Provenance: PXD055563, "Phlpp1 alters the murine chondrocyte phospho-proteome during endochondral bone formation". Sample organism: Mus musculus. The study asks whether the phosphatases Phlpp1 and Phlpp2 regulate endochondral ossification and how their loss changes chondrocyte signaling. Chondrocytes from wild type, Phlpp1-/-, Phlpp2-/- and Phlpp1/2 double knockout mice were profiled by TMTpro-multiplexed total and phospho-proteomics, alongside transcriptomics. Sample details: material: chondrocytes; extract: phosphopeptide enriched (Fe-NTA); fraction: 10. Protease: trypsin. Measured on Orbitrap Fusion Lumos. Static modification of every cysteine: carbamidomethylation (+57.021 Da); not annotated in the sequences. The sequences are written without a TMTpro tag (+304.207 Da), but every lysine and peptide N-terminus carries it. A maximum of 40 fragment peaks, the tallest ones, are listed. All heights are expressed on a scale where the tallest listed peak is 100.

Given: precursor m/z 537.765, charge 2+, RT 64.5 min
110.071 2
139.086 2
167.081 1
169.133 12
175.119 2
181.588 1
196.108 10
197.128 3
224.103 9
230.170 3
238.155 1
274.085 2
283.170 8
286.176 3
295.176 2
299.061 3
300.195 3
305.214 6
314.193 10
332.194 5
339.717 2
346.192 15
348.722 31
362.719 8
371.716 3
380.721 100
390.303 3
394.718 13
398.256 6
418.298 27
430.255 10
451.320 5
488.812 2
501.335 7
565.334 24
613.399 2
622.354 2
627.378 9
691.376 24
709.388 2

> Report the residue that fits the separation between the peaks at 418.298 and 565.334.
The two peaks differ by 147.036; this matches methionine (M) with oxidation, residue mass 147.035.

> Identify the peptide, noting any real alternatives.
1. LM(+15.99)GS(+79.97)PVA - 99%

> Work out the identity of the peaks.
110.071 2 unassigned
139.086 2 unassigned
167.081 1 unassigned
169.133 12 unassigned
175.119 2 unassigned
181.588 1 unassigned
196.108 10 unassigned
197.128 3 unassigned
224.103 9 unassigned
230.170 3 unassigned
238.155 1 unassigned
274.085 2 unassigned
283.170 8 unassigned
286.176 3 y3
295.176 2 unassigned
299.061 3 unassigned
300.195 3 unassigned
305.214 6 tag ion
314.193 10 unassigned
332.194 5 unassigned
339.717 2 unassigned
346.192 15 unassigned
348.722 31 unassigned
362.719 8 unassigned
371.716 3 unassigned
380.721 100 unassigned
390.303 3 a1
394.718 13 unassigned
398.256 6 unassigned
418.298 27 b1
430.255 10 unassigned
451.320 5 unassigned
488.812 2 unassigned
501.335 7 b2-CH4SO
565.334 24 b2
613.399 2 unassigned
622.354 2 b3
627.378 9 unassigned
691.376 24 b4-H3PO4
709.388 2 unassigned

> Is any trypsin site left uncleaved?
No missed sites.